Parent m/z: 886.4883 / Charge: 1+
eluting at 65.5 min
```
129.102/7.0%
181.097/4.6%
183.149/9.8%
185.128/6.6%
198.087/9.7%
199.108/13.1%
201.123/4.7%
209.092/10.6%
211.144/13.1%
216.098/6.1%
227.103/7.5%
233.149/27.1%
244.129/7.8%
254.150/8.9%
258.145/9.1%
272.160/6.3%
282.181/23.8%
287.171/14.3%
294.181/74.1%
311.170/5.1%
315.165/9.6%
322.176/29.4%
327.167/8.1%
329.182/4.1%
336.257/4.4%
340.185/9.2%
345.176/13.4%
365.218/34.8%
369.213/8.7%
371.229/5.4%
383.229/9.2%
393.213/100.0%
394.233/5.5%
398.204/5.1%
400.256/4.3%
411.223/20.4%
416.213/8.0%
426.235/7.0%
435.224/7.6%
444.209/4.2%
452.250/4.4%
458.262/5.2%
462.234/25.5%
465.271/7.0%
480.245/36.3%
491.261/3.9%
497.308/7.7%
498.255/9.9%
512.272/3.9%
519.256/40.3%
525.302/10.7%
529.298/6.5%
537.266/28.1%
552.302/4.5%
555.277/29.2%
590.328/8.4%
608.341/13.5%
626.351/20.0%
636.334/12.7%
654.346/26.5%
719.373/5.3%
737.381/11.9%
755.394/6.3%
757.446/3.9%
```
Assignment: EPLASGVTI
Confidence in the match: 0.99
Mods: none
Molecular formula: C39H67N9O14
Precursor mass error: +0.3 ppm
Intensity explained: 57%
Backbone bonds with an ion: 8 of 8
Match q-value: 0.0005
Taxon: Homo sapiens
Precursor neutral mass: 885.481 Da
Stretches of unproven order: none
Annotation:
```
129.102/7.0% "n/a"
181.097/4.6% "n/a"
183.149/9.8% "n/a"
185.128/6.6% "n/a"
198.087/9.7% "internal ASG-H2O"
199.108/13.1% "a2"
201.123/4.7% "n/a"
209.092/10.6% "n/a"
211.144/13.1% "n/a"
216.098/6.1% "internal ASG"
227.103/7.5% "b2"
233.149/27.1% "y2"
244.129/7.8% "internal SGV"
254.150/8.9% "internal LAS-H2O"
258.145/9.1% "internal GVT"
272.160/6.3% "internal LAS"
282.181/23.8% "internal PLA"
287.171/14.3% "n/a"
294.181/74.1% "n/a"
311.170/5.1% "n/a"
315.165/9.6% "internal ASGV"
322.176/29.4% "n/a"
327.167/8.1% "n/a"
329.182/4.1% "internal LASG"
336.257/4.4% "n/a"
340.185/9.2% "b3"
345.176/13.4% "internal SGVT"
365.218/34.8% "n/a"
369.213/8.7% "internal PLAS"
371.229/5.4% "y4-H2O"
383.229/9.2% "a4"
393.213/100.0% "b4-H2O"
394.233/5.5% "n/a"
398.204/5.1% "n/a"
400.256/4.3% "n/a"
411.223/20.4% "b4"
416.213/8.0% "n/a"
426.235/7.0% "internal PLASG"
435.224/7.6% "n/a"
444.209/4.2% "n/a"
452.250/4.4% "n/a"
458.262/5.2% "y5-H2O"
462.234/25.5% "n/a"
465.271/7.0% "n/a"
480.245/36.3% "b5-H2O"
491.261/3.9% "n/a"
497.308/7.7% "n/a"
498.255/9.9% "b5"
512.272/3.9% "n/a"
519.256/40.3% "n/a"
525.302/10.7% "internal PLASGV"
529.298/6.5% "y6-H2O"
537.266/28.1% "b6-H2O"
552.302/4.5% "n/a"
555.277/29.2% "b6"
590.328/8.4% "n/a"
608.341/13.5% "n/a"
626.351/20.0% "a7"
636.334/12.7% "b7-H2O"
654.346/26.5% "b7"
719.373/5.3% "n/a"
737.381/11.9% "b8-H2O"
755.394/6.3% "b8"
757.446/3.9% "y8"
```

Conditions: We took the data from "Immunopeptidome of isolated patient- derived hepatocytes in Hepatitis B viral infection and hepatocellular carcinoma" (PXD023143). Species of origin: Homo sapiens. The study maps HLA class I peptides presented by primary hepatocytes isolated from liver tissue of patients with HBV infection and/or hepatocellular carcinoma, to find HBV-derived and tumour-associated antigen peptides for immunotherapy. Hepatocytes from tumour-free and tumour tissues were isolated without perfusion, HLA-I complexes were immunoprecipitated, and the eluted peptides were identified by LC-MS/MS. A protease was not used on the sample before the peptides were measured. Instrument used: Orbitrap Fusion Lumos. Fragmentation used: HCD.